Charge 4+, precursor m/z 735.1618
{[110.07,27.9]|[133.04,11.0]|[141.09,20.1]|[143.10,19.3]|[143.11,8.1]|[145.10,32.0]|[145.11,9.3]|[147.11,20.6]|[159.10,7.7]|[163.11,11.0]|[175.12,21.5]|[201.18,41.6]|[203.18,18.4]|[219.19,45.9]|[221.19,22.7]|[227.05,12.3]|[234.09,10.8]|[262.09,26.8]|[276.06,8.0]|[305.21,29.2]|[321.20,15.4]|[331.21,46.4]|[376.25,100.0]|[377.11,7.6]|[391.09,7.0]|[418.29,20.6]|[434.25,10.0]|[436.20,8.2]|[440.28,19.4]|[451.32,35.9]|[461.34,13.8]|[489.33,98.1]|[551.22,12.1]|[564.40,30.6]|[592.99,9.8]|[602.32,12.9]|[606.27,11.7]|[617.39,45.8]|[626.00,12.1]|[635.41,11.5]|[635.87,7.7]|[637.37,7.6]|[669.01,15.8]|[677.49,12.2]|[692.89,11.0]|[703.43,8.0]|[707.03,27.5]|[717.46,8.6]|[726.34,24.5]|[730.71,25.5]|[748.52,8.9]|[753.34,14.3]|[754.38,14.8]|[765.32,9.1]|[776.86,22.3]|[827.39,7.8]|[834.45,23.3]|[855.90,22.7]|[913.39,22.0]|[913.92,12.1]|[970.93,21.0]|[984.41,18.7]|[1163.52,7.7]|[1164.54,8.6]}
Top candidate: [+304.2054]-EFK[+304.2054]QENPADHAENAAILK[+304.2054] [99%]
PTMs: an iTRAQ 8-plex tag on the N-terminus, an iTRAQ 8-plex tag on K3 and an iTRAQ 8-plex tag on K18 | Molecular formula: C109[13C]21H209N34[15N]3O39 | Theoretical neutral mass: 2936.6124 Da | Error: +1.9 ppm | Matched intensity: 21% | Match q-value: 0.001 | Measured neutral mass: 2936.618 Da | Termini: one end was not made by the enzyme | Residues the ladder does not order: F2-E5, P7-D9
Assignments: 451.32: y1, 564.40: y2, 110.07: immonium H, 707.03: b13(3+), 730.71: b14(3+), 834.45: b9(2+), 669.01: b12(3+), 754.38: b15(3+), 602.32: b10(3+), 677.49: y3, 626.00: b11(3+), 692.89: b6(2+), 434.25: b1, 748.52: y4, 635.87: b5(2+)

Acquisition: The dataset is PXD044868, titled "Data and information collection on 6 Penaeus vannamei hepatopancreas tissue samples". The sample derives from Penaeus vannamei. enzyme=trypsin. The instrument was Q Exactive HF.